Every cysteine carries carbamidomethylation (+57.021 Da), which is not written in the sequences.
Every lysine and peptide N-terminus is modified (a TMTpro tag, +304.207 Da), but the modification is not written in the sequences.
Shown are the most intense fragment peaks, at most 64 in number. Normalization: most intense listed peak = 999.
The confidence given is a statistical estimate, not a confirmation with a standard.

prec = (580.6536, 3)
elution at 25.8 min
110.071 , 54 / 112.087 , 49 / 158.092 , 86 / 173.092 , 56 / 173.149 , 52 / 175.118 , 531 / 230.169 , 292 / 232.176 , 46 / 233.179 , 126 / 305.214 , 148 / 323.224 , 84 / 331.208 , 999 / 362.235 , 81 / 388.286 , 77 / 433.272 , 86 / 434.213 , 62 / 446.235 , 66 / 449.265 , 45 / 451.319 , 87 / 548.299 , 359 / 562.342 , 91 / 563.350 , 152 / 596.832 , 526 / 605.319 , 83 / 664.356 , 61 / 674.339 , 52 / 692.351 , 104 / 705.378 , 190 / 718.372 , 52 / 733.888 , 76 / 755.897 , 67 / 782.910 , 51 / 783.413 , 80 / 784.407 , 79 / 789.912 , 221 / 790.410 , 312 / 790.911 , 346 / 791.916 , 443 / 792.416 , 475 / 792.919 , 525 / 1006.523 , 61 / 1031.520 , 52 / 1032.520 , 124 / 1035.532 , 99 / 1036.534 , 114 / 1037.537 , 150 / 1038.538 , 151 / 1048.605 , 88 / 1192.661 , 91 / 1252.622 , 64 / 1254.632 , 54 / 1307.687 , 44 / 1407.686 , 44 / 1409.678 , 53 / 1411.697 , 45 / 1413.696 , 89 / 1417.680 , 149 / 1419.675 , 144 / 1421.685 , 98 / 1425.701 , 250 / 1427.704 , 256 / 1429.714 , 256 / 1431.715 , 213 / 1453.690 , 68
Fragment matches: 175.118 -> y1+ | 331.208 -> y3+ | 446.235 -> y4+ | 1048.605 -> y7+ | 1192.661 -> y9+ | 596.832 -> y9++ | 1307.687 -> y10+ | 362.235 -> b1+ | 433.272 -> b2+ | 548.299 -> b3+ | 605.319 -> b4+ | 692.351 -> b5+ | 705.378 -> b9++ | 733.888 -> b10++ | 158.092 -> y1-NH3+ | 674.339 -> b5-H2O+ | 664.356 -> a5+ | 112.087 -> immonium R-NH3 | 305.214 -> whole tag
Likeliest peptide: GADGSP(+15.99)GKDGVR
Posterior probability: 0.75
Alternatives: anything else (prob. 0.25)
Precursor neutral mass: 1738.939 Da

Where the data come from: Origin (species): Homo sapiens. Enzyme used for proteolysis: trypsin. Tandem mass spectra were obtained on Orbitrap Exploris 480 by means of HCD fragmentation.